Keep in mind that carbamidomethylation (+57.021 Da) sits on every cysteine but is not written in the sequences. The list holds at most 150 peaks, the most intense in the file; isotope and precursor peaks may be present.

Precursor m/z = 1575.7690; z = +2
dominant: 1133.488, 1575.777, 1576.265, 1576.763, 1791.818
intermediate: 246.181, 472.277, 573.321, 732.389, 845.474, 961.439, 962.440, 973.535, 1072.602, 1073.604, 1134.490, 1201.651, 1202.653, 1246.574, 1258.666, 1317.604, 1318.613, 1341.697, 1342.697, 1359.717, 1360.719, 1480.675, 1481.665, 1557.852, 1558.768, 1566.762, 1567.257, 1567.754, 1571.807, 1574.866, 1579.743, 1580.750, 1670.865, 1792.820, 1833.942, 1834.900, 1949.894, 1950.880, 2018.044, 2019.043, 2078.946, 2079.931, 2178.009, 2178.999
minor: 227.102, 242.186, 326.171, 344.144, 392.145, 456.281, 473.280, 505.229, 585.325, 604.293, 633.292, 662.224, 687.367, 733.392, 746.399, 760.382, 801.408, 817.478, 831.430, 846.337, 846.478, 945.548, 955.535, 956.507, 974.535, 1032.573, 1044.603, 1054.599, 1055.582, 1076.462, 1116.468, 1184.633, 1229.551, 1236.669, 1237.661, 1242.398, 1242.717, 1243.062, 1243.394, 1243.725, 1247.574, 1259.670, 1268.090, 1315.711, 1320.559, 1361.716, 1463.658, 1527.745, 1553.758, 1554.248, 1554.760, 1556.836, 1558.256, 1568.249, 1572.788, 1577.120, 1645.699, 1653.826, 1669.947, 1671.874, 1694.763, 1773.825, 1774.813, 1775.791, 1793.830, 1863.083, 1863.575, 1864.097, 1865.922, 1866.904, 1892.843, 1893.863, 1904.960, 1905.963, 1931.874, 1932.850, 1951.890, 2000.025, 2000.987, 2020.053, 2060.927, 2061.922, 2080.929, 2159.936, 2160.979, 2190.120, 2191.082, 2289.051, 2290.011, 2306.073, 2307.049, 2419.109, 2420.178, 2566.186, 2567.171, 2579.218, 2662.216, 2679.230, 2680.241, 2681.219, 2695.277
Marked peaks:
* 227.102 = int PE
* 242.186 = b_2
* 246.181 = y_2
* 326.171 = int PEV
* 344.144 = int VDE
* 392.145 = int DEF
* 456.281 = b_4
* 472.277 = y_4
* 473.280 = y_4 iso1
* 505.229 = int DEFL
* 573.321 = y_5
* 585.325 = b_5
* 687.367 = y_6
* 732.389 = b_6
* 733.392 = b_6 iso1
* 801.408 = y_7
* 817.478 = a_7
* 845.474 = b_7
* 846.478 = b_7 iso1
* 955.535 = b_8-H2O
* 956.507 = b_8-NH3
* 961.439 = y_8
* 962.440 = y_8 iso1
* 973.535 = b_8
* 974.535 = b_8 iso1
* 1044.603 = a_9
* 1054.599 = b_9-H2O
* 1055.582 = b_9-NH3
* 1072.602 = b_9
* 1073.604 = b_9 iso1
* 1076.462 = y_9
* 1116.468 = y_10-NH3
* 1133.488 = y_10
* 1134.490 = y_10 iso1
* 1184.633 = b_10-NH3
* 1201.651 = b_10
* 1202.653 = b_10 iso1
* 1229.551 = y_11-NH3
* 1246.574 = y_11
* 1247.574 = y_11 iso1
* 1258.666 = b_11
* 1259.670 = b_11 iso1
* 1317.604 = y_12
* 1318.613 = y_12 iso1
* 1341.697 = b_12-H2O
* 1342.697 = b_12-H2O iso1
* 1359.717 = b_12
* 1360.719 = b_12 iso1
* 1361.716 = b_12 iso2
* 1463.658 = y_13-NH3
* 1480.675 = y_13
* 1566.762 = precursor-H2O²⁺
* 1567.257 = precursor-H2O²⁺ iso1
* 1567.754 = precursor-H2O²⁺ iso2
* 1568.249 = precursor-H2O²⁺ iso3
* 1571.807 = b_14
* 1575.777 = precursor²⁺
* 1576.265 = precursor²⁺ iso1
* 1576.763 = precursor²⁺ iso2
* 1579.743 = y_14
* 1580.750 = y_14 iso1
* 1653.826 = b_15-NH3
* 1670.865 = b_15
* 1671.874 = b_15 iso1
* 1694.763 = y_15
* 1773.825 = y_16-H2O
* 1774.813 = y_16-NH3
* 1791.818 = y_16
* 1792.820 = y_16 iso1
* 1793.830 = y_16 iso2
* 1833.942 = b_16
* 1904.960 = b_17
* 1905.963 = b_17 iso1
* 1931.874 = y_18-H2O
* 1932.850 = y_18-NH3
* 1949.894 = y_18
* 2000.025 = b_18-H2O
* 2018.044 = b_18
* 2019.043 = b_18 iso1
* 2020.053 = b_18 iso2
* 2060.927 = y_19-H2O
* 2061.922 = y_19-H2O iso1
* 2078.946 = y_19
* 2160.979 = y_20-NH3
* 2178.009 = y_20
* 2178.999 = y_20 iso1
* 2190.120 = b_20
* 2289.051 = y_21-NH3
* 2306.073 = y_21
* 2566.186 = y_23
* 2567.171 = y_23 iso1
* 2662.216 = b_24-NH3
* 2679.230 = b_24
* 2680.241 = b_24 iso1
* 2695.277 = y_24
Candidate: LKVDEFLQVEGTPDVYAIGDCNNTPEVK (0.99)
Theoretical neutral mass: 3149.5227 Da
Precursor mass error: +0.2 ppm
Share of listed intensity explained: 84%
Backbone bonds with an ion: 23 of 27
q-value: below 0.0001
Protein's organism: Nematostella vectensis
Precursor neutral mass: 3149.523 Da

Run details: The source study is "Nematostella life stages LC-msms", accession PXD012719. Species sampled: Nematostella vectensis. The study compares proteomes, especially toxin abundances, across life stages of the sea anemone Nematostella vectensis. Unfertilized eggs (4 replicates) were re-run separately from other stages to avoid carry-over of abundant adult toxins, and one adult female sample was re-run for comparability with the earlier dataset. The peptides result from digestion with trypsin. Fragmentation was carried out by HCD, with Q Exactive as the instrument.